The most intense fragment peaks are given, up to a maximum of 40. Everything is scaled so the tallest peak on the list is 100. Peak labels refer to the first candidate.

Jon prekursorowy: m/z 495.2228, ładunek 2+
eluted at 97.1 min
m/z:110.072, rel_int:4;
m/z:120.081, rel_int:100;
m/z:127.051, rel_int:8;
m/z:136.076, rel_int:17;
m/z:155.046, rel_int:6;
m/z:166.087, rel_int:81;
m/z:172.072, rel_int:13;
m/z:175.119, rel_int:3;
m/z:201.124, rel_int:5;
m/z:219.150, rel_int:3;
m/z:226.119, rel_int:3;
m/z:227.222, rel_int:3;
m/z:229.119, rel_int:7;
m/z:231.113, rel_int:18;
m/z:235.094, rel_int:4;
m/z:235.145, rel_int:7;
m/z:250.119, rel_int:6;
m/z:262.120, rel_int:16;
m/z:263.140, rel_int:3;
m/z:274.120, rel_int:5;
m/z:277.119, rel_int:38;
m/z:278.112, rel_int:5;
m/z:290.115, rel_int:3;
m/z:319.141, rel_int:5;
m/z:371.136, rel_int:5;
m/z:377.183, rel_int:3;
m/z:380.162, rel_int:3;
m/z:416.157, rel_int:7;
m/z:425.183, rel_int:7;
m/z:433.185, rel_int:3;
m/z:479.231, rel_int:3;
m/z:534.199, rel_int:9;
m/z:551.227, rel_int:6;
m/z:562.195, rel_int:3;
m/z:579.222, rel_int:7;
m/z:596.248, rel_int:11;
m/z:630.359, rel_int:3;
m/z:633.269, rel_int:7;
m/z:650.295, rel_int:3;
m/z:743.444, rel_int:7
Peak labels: 120.08: imm F, 136.08: imm Y, 155.05: b2-NH3, 166.09: y1, 172.07: b2, 201.12: int VE-CO, 229.12: int VE, 235.15: int YV-CO, 250.12: int NY-CO, 262.12: int NF, 263.14: int YV, 277.12: y2-H2O, 278.11: int NY, 319.14: b3, 377.18: int NYV, 416.16: b4-NH3, 425.18: int FNY, 433.19: b4, 579.22: b5-NH3, 596.25: b5
Peptide call: GNFNYVEF (0.98)
Molecular formula: C47H60N10O14
Intensity explained: 77%
Bond coverage: 5 of 7
Observed mass: 988.431 Da
Order not shown by the fragments: G1-N2, V6-E7

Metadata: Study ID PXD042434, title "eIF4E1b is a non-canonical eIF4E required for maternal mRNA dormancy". Sample source (organism): Danio rerio. Digestion protease: trypsin. The peptide ions were fragmented by HCD.